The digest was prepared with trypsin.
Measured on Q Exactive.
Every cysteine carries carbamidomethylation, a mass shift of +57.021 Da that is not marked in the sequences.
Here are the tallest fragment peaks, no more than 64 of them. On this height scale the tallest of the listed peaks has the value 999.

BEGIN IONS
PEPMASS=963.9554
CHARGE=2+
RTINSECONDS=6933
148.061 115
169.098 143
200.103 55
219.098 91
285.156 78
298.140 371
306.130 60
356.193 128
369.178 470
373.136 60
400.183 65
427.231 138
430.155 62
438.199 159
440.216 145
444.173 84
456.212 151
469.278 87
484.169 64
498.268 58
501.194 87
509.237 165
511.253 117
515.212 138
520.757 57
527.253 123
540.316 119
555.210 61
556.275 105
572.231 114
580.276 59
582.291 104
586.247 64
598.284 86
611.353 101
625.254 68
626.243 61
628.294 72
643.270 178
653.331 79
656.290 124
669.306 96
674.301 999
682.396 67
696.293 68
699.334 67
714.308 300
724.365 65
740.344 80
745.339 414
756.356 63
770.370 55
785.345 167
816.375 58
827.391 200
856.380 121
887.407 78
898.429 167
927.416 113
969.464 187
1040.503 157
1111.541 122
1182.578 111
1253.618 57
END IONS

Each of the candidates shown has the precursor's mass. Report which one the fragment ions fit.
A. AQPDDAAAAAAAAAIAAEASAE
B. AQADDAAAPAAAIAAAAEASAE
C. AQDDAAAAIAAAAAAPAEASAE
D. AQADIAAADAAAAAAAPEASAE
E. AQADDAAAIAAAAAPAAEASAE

AQDDAAAAIAAAAAAPAEASAE, labeled C.

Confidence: very high
Peak identities: {"148.061": "y1", "169.098": "internal-AP", "200.103": "b2", "219.098": "y2", "285.156": "internal-AAAA", "298.140": "internal-PAE", "306.130": "y3", "369.178": "internal-APAE", "373.136": "internal-DDAA", "430.155": "b4", "456.212": "internal-PAEAS", "484.169": "b5-NH3", "501.194": "b5", "555.210": "b6-NH3", "572.231": "b6", "625.254": "b7-H2O", "626.243": "b7-NH3", "643.270": "b7", "656.290": "y7-H2O", "674.301": "y7", "696.293": "b8-H2O", "714.308": "b8", "745.339": "y8", "816.375": "y9", "827.391": "b9", "887.407": "y10", "898.429": "b10", "969.464": "b11", "1040.503": "b12", "1111.541": "b13", "1182.578": "b14", "1253.618": "b15"}